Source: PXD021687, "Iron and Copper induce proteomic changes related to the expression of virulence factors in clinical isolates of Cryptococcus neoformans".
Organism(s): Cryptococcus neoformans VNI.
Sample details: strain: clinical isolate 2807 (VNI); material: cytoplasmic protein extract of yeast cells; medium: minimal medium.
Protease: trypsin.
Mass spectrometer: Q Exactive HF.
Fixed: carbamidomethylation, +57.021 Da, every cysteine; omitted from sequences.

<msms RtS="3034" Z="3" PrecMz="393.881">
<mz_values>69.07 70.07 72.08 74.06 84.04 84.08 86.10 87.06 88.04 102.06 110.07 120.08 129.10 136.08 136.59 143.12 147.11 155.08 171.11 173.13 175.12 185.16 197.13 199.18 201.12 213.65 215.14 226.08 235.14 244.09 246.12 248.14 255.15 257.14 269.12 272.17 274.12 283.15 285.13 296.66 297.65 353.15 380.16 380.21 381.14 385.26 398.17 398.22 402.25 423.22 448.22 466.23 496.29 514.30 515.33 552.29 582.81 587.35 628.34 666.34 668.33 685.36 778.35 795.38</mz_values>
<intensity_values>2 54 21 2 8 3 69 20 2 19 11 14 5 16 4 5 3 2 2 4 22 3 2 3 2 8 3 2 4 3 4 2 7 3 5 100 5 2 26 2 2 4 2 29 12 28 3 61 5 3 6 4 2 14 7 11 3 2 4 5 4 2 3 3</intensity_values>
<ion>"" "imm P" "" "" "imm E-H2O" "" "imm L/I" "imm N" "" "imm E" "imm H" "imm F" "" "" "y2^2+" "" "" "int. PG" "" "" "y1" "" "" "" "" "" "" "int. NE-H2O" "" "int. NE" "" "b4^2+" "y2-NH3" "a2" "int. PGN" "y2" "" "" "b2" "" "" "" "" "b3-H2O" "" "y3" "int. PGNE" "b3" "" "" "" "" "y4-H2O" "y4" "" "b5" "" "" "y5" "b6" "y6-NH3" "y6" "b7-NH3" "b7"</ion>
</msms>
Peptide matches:
  HFIPGNELPR (99%)
Formula: C54H82N16O14; Matched intensity: 77%; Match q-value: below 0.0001; From protein: Proteasome subunit beta (CNAG_03816, J9VG16); Position in protein: 207-216; Measured neutral mass: 1178.621 Da